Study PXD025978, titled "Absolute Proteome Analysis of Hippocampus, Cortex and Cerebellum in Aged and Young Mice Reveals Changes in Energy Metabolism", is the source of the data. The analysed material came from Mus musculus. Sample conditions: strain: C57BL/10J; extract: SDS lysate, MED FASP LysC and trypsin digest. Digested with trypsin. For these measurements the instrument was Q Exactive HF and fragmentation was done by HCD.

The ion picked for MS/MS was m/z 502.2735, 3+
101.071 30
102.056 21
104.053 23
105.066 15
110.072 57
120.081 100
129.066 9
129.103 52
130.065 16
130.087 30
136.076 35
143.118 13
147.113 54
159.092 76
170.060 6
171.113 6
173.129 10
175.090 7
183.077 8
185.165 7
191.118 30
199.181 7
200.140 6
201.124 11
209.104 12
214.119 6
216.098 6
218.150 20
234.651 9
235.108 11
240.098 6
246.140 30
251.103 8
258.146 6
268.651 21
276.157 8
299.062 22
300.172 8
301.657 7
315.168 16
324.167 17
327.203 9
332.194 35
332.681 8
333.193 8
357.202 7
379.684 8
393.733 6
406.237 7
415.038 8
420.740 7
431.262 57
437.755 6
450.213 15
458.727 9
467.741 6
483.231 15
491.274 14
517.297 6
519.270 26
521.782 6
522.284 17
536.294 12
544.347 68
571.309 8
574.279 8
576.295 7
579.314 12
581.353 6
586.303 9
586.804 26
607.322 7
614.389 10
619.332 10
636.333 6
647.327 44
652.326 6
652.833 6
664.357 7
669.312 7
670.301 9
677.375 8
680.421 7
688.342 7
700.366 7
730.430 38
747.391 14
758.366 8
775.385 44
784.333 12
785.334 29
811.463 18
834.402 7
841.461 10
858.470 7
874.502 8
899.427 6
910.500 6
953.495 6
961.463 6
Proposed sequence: ASRGFQQWLVNAK
Posterior probability: 99%
Mods: none; Explained intensity: 50%; Bond coverage: 8 of 12; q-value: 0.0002; Source protein: Nesprin-1 (Syne1, Q6ZWR6); Measured neutral mass: 1503.799 Da
Matched peaks:
| m/z | ion |
|---|---|
| 101.071 | imm. Q |
| 120.081 | imm. F |
| 129.103 | y1-H2O |
| 130.087 | y1-NH3 |
| 147.113 | y1 |
| 159.092 | imm. W |
| 200.140 | y2-H2O |
| 201.124 | y2-NH3 |
| 214.119 | internal VN |
| 218.150 | y2 |
| 300.172 | internal WL |
| 315.168 | y3-NH3 |
| 324.167 | b6++ |
| 327.203 | internal LVN |
| 332.194 | y3 |
| 357.202 | y6-NH3++ |
| 379.684 | b7-NH3++ |
| 431.262 | y4 |
| 491.274 | a5 |
| 519.270 | b5 |
| 544.347 | y5 |
| 619.332 | a6 |
| 647.327 | b6 |
| 730.430 | y6 |
| 747.391 | a7 |
| 758.366 | b7-NH3 |
| 775.385 | b7 |
| 841.461 | y7-NH3 |
| 961.463 | b8 |